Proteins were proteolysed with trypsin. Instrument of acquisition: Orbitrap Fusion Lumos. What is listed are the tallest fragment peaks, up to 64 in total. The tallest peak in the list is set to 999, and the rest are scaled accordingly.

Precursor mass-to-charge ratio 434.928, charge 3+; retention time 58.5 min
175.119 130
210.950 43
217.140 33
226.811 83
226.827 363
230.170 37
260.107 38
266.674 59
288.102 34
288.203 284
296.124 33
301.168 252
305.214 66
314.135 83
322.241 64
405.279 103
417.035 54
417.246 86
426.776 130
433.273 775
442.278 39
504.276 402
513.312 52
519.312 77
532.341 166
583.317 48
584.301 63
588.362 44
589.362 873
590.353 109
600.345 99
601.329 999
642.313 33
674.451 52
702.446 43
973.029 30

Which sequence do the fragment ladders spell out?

The precursor has m/z 434.928 and charge 3+, which gives a neutral mass of 1301.762 Da.

y series, read from the C-terminus, beginning at water plus a proton (19.018):
y1 175.119: +156.101 = R
y2 288.203: +113.084 = L/I
y3 417.246: +129.043 = E
y4 504.276: +87.030 = S
y5 601.329: +97.053 = P
Subtracting the last y ion from MH+: 701.44 = a gap (residues unknown)

b series, N-terminal end first, starting from the mass of a proton (1.007):
b1 433.273: +432.266 = Q with the terminal +304.21
b2 532.341: +99.068 = V
b3 589.362: +57.021 = G
b4 702.446: +113.084 = L/I

Result: (+304.21)-QVGIPSELR, 1301.763 Da (calculated). The masses do not tell L from I, so that choice is not read from the ladders.

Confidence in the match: 99%
Peaks accounted for: {"175.119": "y1", "288.203": "y2", "296.124": "int PSE-H2O", "301.168": "y5^2", "305.214": "intact tag", "314.135": "int PSE", "405.279": "a1", "417.246": "y3", "433.273": "b1", "504.276": "y4", "532.341": "b2", "583.317": "y5-H2O", "584.301": "y5-NH3", "589.362": "b3", "601.329": "y5", "674.451": "a4", "702.446": "b4"}